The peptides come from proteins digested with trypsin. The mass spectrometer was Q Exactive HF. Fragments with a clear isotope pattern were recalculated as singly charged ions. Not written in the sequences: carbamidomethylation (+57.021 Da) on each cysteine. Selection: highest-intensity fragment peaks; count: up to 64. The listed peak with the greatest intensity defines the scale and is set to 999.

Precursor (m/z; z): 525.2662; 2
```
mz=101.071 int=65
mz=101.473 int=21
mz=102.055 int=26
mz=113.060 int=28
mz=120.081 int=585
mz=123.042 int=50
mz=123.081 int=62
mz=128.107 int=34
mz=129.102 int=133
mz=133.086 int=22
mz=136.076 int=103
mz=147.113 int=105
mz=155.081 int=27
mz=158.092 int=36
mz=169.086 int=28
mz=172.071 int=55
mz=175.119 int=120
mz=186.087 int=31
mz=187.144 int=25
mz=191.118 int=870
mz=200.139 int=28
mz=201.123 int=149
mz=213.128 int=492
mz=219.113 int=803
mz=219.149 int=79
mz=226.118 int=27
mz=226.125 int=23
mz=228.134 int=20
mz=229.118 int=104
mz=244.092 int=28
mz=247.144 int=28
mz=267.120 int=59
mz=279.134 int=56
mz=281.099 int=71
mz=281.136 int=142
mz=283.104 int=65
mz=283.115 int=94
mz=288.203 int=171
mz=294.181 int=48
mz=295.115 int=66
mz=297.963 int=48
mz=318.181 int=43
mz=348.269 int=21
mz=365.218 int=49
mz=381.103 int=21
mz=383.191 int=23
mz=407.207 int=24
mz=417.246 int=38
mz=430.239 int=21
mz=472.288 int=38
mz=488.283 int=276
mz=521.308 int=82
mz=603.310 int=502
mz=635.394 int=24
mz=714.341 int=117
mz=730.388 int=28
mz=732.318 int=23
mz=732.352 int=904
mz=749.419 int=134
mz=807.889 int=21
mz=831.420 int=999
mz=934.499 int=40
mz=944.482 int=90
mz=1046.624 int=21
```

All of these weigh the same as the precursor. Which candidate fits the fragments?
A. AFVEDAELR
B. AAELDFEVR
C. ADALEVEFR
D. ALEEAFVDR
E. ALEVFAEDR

Answer: A, AFVEDAELR. Matching b and y ions: 9 for A, 1 for B, 1 for C, 1 for D and 1 for E.

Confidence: 99%
Matched peaks: {"831.420": "y7", "732.352": "y6", "191.118": "a2", "219.113": "b2", "120.081": "Imm-F", "603.310": "y5", "488.283": "y4", "288.203": "y2", "201.123": "internal VE-CO", "175.119": "y1", "714.341": "y6-H2O", "229.118": "internal VE", "219.149": "internal FV-CO", "318.181": "b3", "417.246": "y3", "158.092": "y1-NH3", "247.144": "internal FV", "102.055": "Imm-E", "407.207": "y7-H2O++"}